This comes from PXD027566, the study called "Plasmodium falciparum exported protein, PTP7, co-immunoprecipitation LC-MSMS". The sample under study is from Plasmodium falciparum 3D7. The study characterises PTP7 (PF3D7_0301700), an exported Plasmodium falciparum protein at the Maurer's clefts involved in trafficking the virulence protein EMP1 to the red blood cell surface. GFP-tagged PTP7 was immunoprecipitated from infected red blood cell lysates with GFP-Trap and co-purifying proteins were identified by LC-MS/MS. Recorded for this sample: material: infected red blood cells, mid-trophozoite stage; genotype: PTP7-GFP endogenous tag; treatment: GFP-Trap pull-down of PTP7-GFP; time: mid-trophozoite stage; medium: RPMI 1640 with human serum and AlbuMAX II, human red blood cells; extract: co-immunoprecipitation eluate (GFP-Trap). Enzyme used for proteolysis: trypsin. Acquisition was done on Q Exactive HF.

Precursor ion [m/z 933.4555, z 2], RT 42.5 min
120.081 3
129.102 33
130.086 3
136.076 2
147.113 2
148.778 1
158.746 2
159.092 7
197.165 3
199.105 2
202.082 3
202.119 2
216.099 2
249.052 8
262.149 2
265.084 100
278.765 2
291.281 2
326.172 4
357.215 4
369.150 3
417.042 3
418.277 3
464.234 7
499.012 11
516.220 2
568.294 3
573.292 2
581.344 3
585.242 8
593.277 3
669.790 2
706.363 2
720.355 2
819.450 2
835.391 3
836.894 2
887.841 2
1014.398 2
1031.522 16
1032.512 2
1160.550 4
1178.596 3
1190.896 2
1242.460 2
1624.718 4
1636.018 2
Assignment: KIDDESFPDLLESTEK (firm, 99%)
Modified residues: none
Chemical formula: C81H128N18O32
Monoisotopic mass: 1864.8942 Da
Mass error: +1.2 ppm
Bond coverage: 9 of 15
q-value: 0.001
Organism: Plasmodium falciparum
Neutral mass: 1864.896 Da
Stretches of unproven order: K1-I2, D4-S6, P8-D9, S13-E15
Peak identities: y1 (147.113); y4 (464.234); y5 (593.277); y6 (706.363); y7 (819.450); y9 (1031.522); y10 (1178.596); y14 (1624.718); b3 (357.215); b7 (835.391); b10 (1160.550); y1-H2O (129.102); y1-NH3 (130.086); F immonium (120.081)